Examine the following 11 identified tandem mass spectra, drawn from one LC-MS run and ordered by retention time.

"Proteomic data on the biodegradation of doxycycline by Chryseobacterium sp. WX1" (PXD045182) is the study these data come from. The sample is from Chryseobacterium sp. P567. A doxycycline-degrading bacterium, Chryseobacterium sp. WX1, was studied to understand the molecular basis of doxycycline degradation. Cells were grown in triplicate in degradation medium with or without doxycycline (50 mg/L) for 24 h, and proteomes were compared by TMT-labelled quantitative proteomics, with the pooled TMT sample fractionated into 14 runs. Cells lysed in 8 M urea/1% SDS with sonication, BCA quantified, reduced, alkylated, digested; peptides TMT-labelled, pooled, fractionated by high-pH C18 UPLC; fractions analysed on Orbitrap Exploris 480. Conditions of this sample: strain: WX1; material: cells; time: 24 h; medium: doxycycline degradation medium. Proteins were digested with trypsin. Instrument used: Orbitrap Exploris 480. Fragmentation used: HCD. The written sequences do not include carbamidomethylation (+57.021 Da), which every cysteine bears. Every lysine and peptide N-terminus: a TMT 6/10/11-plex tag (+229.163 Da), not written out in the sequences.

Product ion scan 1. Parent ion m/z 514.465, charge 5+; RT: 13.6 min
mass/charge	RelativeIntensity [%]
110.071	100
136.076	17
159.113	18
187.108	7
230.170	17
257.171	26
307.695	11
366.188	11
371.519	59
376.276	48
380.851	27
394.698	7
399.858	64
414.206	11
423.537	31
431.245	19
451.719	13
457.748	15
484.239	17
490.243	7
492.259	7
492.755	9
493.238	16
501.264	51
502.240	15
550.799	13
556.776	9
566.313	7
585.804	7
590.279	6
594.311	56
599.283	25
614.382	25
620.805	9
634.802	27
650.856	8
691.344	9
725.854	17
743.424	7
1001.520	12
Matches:
1) NSYHGNTHGALSVSGNETHK: near certain
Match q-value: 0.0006; Neutral mass: 2567.289 Da
Fragment ions: immonium H = 110.071 | immonium Y = 136.076 | internal SV-CO = 159.113 | internal SV = 187.108 | tag ion = 230.170 | y2++ = 257.171 | y3++ = 307.695 | b4++ = 366.188 | y1 = 376.276 | b8+++ = 380.851 | b5++ = 394.698 | b9+++ = 399.858 | b10+++ = 423.537 | b2 = 431.245 | b6++ = 451.719 | y6++ = 457.748 | b12+++ = 490.243 | y7-H2O++ = 492.259 | y7-NH3++ = 492.755 | b7-H2O++ = 493.238 | y7++ = 501.264 | b7++ = 502.240 | y8++ = 550.799 | a3 = 566.313 | y9-NH3++ = 585.804 | b9-H2O++ = 590.279 | b3 = 594.311 | b9++ = 599.283 | y3 = 614.382 | b10++ = 634.802 | y10++ = 650.856 | b11++ = 691.344 | b12-H2O++ = 725.854 | y4 = 743.424 | y7 = 1001.520

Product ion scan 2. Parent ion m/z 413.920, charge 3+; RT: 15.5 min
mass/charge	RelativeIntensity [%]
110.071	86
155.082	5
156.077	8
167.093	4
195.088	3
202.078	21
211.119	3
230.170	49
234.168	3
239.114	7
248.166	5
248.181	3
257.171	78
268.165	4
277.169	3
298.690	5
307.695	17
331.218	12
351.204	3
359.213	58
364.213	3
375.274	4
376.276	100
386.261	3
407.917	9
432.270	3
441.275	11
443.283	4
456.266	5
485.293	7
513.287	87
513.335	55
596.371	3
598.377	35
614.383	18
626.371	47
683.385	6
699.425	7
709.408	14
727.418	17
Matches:
1) EPGLTHK: near certain
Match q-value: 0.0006; Neutral mass: 1238.738 Da
Fragment ions: immonium H = 110.071 | internal PG = 155.082 | internal TH-CO = 211.119 | tag ion = 230.170 | internal TH = 239.114 | y2++ = 257.171 | internal PGL = 268.165 | y3-H2O++ = 298.690 | y3++ = 307.695 | a1 = 331.218 | b1 = 359.213 | y1 = 376.276 | precursor-H2O+++ = 407.917 | y6-H2O++ = 432.270 | y6++ = 441.275 | b2 = 456.266 | a3 = 485.293 | b3 = 513.287 | y2 = 513.335 | y3-H2O = 596.371 | a4 = 598.377 | y3 = 614.383 | b4 = 626.371 | a5 = 699.425 | b5-H2O = 709.408 | b5 = 727.418

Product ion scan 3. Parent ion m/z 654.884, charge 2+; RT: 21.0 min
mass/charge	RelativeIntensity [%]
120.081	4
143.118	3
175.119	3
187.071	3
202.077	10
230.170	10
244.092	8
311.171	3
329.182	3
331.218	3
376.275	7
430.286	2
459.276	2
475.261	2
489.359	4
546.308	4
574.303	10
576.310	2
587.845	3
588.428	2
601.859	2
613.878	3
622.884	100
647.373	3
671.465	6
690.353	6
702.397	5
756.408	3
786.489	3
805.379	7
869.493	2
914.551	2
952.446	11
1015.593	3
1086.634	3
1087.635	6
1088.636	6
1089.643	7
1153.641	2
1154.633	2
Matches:
1) TQDM(ox)VLK: very likely
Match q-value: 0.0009; Neutral mass: 1307.753 Da
Fragment ions: tag ion = 230.170 | b1 = 331.218 | y1 = 376.275 | b2 = 459.276 | y2 = 489.359 | a3 = 546.308 | b3 = 574.303 | y3 = 588.428 | precursor-CH4SO++ = 622.884 | y4-CH4SO = 671.465 | b5-CH4SO = 756.408 | y5-CH4SO = 786.489 | b6-CH4SO = 869.493 | y6-CH4SO = 914.551

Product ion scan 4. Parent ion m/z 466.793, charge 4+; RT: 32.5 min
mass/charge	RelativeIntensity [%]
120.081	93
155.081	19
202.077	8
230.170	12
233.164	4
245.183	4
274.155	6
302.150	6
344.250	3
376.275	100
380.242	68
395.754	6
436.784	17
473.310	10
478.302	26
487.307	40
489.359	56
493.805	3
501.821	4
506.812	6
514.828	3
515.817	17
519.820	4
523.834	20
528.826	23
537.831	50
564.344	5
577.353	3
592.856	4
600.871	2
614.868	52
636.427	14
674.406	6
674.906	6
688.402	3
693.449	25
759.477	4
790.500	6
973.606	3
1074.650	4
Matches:
1) KGDITTPGFLK: near certain
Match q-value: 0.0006; Neutral mass: 1863.143 Da
Fragment ions: immonium F = 120.081 | internal PG = 155.081 | tag ion = 230.170 | y2++ = 245.183 | internal PGF = 302.150 | y1 = 376.275 | b3++ = 380.242 | y5++ = 395.754 | b4++ = 436.784 | b5-H2O++ = 478.302 | b5++ = 487.307 | y2 = 489.359 | b6-H2O++ = 528.826 | b6++ = 537.831 | b7-H2O++ = 577.353 | b8++ = 614.868 | y3 = 636.427 | b9++ = 688.402 | y4 = 693.449 | b3 = 759.477 | y5 = 790.500 | b5 = 973.606 | b6 = 1074.650

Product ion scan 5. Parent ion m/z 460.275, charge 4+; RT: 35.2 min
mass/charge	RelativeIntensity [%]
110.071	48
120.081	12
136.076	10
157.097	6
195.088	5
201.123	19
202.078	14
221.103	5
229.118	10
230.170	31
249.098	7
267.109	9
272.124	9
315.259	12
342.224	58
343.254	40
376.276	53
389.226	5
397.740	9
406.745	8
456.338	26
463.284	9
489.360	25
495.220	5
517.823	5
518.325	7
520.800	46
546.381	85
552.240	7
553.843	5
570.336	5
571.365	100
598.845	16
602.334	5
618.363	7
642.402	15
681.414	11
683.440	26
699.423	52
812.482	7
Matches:
1) IIDAGVDLEHGIK: near certain
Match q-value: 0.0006; Neutral mass: 1837.071 Da
Fragment ions: immonium H = 110.071 | internal GV = 157.097 | internal HG = 195.088 | internal ID-CO = 201.123 | internal ID = 229.118 | tag ion = 230.170 | internal EH-H2O = 249.098 | internal EH = 267.109 | internal GVD = 272.124 | a1 = 315.259 | y4++ = 342.224 | b1 = 343.254 | y1 = 376.276 | y5-H2O++ = 397.740 | y5++ = 406.745 | b2 = 456.338 | y6++ = 463.284 | y2 = 489.360 | internal DLEH = 495.220 | y7++ = 520.800 | y3 = 546.381 | y8++ = 570.336 | b3 = 571.365 | y9++ = 598.845 | b4 = 642.402 | b5-H2O = 681.414 | y4 = 683.440 | b5 = 699.423 | y5 = 812.482

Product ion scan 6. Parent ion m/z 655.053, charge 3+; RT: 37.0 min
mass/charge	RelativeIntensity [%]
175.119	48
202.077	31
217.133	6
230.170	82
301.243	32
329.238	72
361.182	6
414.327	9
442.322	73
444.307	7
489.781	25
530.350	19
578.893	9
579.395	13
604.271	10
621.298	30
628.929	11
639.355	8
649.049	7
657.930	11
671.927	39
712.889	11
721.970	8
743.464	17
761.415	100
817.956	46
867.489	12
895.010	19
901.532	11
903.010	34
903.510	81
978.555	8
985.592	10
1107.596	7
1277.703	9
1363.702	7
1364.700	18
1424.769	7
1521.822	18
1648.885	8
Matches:
1) VLPFGLEKPYGER: near certain
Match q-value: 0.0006; Neutral mass: 1962.137 Da
Fragment ions: y1 = 175.119 | tag ion = 230.170 | a1 = 301.243 | b1 = 329.238 | y3 = 361.182 | a2 = 414.327 | b2 = 442.322 | y6++ = 489.781 | y5-NH3 = 604.271 | y5 = 621.298 | y9++ = 639.355 | precursor-H2O+++ = 649.049 | b8++ = 671.927 | y10++ = 712.889 | b5 = 743.464 | y11++ = 761.415 | y12++ = 817.956 | b12++ = 895.010 | internal PFGLEK = 901.532 | y6 = 978.555 | b7 = 985.592 | y7 = 1107.596 | y9 = 1277.703 | y10 = 1424.769 | y11 = 1521.822

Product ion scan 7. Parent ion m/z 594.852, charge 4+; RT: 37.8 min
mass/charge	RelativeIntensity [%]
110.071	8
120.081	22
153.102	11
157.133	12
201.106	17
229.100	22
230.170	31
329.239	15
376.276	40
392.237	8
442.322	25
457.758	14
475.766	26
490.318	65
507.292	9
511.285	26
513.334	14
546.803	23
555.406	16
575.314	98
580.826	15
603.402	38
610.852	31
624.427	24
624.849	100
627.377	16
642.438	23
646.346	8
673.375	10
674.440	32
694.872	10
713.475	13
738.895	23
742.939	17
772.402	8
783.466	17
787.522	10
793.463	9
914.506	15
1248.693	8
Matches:
1) EAIAHAQAAGVPMIIAINK: near certain
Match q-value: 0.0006; Neutral mass: 2375.379 Da
Fragment ions: immonium H = 110.071 | internal PM-CO = 201.106 | internal PM = 229.100 | tag ion = 230.170 | y1 = 376.276 | b7++ = 475.766 | y2 = 490.318 | b8++ = 511.285 | b9++ = 546.803 | b10++ = 575.314 | y3 = 603.402 | b11++ = 624.849 | b12++ = 673.375 | y4 = 674.440 | b13++ = 738.895 | y5 = 787.522 | b11 = 1248.693

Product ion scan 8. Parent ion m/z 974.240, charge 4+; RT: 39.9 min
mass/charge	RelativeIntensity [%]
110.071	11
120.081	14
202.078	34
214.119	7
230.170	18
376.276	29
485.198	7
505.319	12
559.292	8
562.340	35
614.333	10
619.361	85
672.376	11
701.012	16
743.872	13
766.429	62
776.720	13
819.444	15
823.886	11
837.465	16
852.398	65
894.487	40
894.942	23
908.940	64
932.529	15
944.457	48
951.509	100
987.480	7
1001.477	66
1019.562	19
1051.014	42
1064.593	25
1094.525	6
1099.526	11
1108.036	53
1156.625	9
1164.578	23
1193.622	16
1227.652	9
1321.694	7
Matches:
1) EAELFLSHAGSDCGIANVNIGTSGAEIGGAFGGEK: near certain
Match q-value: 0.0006; Neutral mass: 3892.931 Da
Fragment ions: immonium H = 110.071 | immonium F = 120.081 | internal NV = 214.119 | tag ion = 230.170 | y1 = 376.276 | y2 = 505.319 | b3 = 559.292 | y3 = 562.340 | b9++ = 614.333 | y4 = 619.361 | b4 = 672.376 | b12++ = 743.872 | y5 = 766.429 | b5 = 819.444 | b13++ = 823.886 | y6 = 837.465 | b14++ = 852.398 | y7 = 894.487 | b15++ = 908.940 | b6 = 932.529 | b16++ = 944.457 | y8 = 951.509 | b17++ = 1001.477 | b7 = 1019.562 | b18++ = 1051.014 | y9 = 1064.593 | b19-NH3++ = 1099.526 | b19++ = 1108.036 | b8 = 1156.625 | b20++ = 1164.578 | b9 = 1227.652 | y12 = 1321.694

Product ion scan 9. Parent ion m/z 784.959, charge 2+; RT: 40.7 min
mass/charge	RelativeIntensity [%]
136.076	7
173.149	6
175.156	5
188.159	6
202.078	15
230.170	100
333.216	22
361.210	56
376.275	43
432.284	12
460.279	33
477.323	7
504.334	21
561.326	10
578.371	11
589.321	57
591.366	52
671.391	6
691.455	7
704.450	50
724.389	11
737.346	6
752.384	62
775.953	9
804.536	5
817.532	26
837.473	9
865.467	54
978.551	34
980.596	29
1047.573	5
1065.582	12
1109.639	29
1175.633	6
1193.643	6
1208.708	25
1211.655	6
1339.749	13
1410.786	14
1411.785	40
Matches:
1) MVEYILSQK: near certain
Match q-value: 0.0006; Neutral mass: 1567.903 Da
Fragment ions: immonium Y = 136.076 | tag ion = 230.170 | a1 = 333.216 | b1 = 361.210 | y1 = 376.275 | a2 = 432.284 | b2 = 460.279 | y2 = 504.334 | a3 = 561.326 | b3 = 589.321 | y3 = 591.366 | y4 = 704.450 | a4 = 724.389 | b4 = 752.384 | precursor-H2O++ = 775.953 | y5 = 817.532 | a5 = 837.473 | b5 = 865.467 | b6 = 978.551 | y6 = 980.596 | b7-H2O = 1047.573 | b7 = 1065.582 | y7 = 1109.639 | b8-H2O = 1175.633 | b8 = 1193.643 | y8 = 1208.708

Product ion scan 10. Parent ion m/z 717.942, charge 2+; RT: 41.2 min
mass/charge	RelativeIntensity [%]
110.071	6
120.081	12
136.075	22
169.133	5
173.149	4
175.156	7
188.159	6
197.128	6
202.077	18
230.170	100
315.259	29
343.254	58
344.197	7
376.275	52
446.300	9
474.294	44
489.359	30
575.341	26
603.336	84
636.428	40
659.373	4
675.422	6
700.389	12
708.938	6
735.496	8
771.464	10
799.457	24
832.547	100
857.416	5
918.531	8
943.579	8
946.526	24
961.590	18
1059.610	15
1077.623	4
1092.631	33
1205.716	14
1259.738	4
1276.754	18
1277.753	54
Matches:
1) LMEPVFLK: near certain
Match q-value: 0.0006; Neutral mass: 1433.869 Da
Fragment ions: immonium F = 120.081 | internal PV-CO = 169.133 | internal PV = 197.128 | tag ion = 230.170 | a1 = 315.259 | b1 = 343.254 | internal PVF = 344.197 | y1 = 376.275 | a2 = 446.300 | b2 = 474.294 | y2 = 489.359 | a3 = 575.341 | b3 = 603.336 | y3 = 636.428 | b4 = 700.389 | precursor-H2O++ = 708.938 | y4 = 735.496 | a5 = 771.464 | b5 = 799.457 | y5 = 832.547 | a6 = 918.531 | y6-H2O = 943.579 | b6 = 946.526 | y6 = 961.590 | b7 = 1059.610 | y7 = 1092.631

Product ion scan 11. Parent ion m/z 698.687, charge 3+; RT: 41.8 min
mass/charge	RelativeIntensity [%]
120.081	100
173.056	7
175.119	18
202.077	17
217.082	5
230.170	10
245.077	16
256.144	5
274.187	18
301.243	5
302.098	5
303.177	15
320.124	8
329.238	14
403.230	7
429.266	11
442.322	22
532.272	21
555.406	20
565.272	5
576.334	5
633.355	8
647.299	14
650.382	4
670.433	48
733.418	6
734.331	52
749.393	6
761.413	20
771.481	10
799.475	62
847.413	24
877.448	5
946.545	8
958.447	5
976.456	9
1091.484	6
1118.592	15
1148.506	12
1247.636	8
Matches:
1) VLLDEFGDELSDEEVR: near certain
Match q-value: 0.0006; Neutral mass: 2093.039 Da
Fragment ions: immonium F = 120.081 | internal GD = 173.056 | y1 = 175.119 | internal DE-CO = 217.082 | tag ion = 230.170 | internal DE = 245.077 | y2 = 274.187 | a1 = 301.243 | internal GDE = 302.098 | internal FGD = 320.124 | b1 = 329.238 | y3 = 403.230 | b2 = 442.322 | y4 = 532.272 | b3 = 555.406 | y5 = 647.299 | b4 = 670.433 | y6 = 734.331 | a5 = 771.481 | b5 = 799.475 | y7 = 847.413 | b6 = 946.545 | y8-H2O = 958.447 | y8 = 976.456 | y9 = 1091.484 | b8 = 1118.592 | y10 = 1148.506 | b9 = 1247.636